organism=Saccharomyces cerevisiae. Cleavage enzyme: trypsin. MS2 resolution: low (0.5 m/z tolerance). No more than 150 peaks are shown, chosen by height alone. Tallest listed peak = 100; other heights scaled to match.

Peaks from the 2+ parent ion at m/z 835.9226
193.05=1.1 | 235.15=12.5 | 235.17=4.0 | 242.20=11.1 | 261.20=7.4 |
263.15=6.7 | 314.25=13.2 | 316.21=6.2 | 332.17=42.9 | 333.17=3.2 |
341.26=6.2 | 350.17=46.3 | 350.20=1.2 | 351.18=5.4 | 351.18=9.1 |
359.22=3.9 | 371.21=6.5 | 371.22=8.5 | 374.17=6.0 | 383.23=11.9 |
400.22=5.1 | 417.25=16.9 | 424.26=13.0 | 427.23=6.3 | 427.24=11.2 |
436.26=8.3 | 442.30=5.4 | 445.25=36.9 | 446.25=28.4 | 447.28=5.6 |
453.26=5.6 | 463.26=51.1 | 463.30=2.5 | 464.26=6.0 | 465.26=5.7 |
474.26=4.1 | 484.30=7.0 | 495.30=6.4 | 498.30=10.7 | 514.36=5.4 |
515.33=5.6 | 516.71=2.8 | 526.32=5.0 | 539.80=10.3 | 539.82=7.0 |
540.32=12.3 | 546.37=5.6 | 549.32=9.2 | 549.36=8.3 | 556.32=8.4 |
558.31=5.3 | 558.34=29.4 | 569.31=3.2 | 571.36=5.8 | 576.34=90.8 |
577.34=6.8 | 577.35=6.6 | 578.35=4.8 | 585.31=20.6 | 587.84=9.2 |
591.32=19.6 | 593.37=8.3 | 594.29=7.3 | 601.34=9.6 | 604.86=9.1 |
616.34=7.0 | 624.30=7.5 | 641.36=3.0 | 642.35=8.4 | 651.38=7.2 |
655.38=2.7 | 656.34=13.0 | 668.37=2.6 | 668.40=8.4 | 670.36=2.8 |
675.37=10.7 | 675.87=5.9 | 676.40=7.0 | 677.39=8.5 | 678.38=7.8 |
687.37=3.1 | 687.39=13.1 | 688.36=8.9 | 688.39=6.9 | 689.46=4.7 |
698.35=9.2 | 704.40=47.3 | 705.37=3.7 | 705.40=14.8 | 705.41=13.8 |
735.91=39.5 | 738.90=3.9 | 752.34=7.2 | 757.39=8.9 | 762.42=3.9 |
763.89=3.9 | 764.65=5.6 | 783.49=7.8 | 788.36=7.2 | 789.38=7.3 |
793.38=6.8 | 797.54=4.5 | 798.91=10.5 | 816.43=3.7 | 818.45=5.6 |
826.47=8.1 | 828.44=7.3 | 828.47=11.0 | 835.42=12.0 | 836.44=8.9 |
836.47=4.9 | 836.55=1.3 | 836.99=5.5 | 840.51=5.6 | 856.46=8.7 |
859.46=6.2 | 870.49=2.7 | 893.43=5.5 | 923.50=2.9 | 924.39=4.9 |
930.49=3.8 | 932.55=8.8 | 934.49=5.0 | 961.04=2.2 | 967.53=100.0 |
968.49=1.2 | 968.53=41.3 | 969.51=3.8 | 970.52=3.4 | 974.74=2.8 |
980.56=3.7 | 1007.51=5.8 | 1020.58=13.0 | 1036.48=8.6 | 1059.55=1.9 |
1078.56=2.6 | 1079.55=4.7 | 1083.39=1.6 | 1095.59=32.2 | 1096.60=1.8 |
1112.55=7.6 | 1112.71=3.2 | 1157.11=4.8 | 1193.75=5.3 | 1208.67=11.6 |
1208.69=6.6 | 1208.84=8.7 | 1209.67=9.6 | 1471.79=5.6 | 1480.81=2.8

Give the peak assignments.
967.53: y9, 576.34: b5, 463.26: b4, 704.40: b6, 350.17: b3, 332.17: b3-H2O, 445.25: b4-H2O, 1095.59: y10, 558.34: b5-H2O, 585.31: y5, 687.39: b6-NH3, 656.34: y6, 235.15: a2, 1208.67: y11, 604.86: y11(2+), 757.39: y7, 783.49: b7-H2O, 577.34: b5+i, 263.15: b2, 705.37: b6+i, 870.49: y8, 1078.56: y10-NH3, 1096.60: y10+i, 968.49: y9+i

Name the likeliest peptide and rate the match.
{"DFSILQPITAMYGSK": "99%"}